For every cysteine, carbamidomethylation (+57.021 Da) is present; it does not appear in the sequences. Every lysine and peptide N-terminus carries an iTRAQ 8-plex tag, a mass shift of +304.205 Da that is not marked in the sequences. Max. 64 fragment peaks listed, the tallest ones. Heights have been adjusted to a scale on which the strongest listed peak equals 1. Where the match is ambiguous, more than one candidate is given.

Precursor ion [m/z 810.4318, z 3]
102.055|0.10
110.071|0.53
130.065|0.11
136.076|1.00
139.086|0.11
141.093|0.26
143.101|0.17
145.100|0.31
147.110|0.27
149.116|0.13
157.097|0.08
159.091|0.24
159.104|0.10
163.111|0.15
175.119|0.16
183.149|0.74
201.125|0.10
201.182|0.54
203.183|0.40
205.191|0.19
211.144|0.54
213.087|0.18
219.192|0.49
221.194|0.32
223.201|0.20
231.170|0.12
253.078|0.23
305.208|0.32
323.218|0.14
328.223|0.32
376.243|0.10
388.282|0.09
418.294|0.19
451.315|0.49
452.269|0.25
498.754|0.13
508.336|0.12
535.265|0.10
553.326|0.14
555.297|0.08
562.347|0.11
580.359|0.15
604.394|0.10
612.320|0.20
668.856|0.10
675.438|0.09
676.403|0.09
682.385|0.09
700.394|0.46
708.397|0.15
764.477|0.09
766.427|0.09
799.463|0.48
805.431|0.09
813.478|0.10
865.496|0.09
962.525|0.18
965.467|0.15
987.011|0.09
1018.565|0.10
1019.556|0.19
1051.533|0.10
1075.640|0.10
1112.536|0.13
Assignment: FTFVYGYDENKEPIV
Match probability: 0.99
Formula: C101[13C]14H169N23[15N]2O32
Monoisotopic mass: 2428.2776 Da
Precursor error: -1.7 ppm
Share of listed intensity explained: 24%
Bond coverage: 8 of 14
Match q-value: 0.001
Precursor neutral mass: 2428.274 Da
Termini: one end was not made by the enzyme
Order taken from the database: F1-T2, Y7-K11, I14-V15
Assignments: 102.055 (immonium E), 136.076 (immonium Y), 231.170 (y2), 328.223 (y3), 553.326 (b2), 682.385 (b3-H2O), 700.394 (b3), 799.463 (b4), 805.431 (int ENKE), 962.525 (b5), 987.011 (b11^2), 1019.556 (b6), 1051.533 (b12^2)

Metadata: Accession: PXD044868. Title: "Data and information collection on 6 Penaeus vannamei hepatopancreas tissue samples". The sample originates from Penaeus vannamei. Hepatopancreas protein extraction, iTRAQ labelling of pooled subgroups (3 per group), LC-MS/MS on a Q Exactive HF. Digestion enzyme: trypsin. Acquired on Q Exactive HF.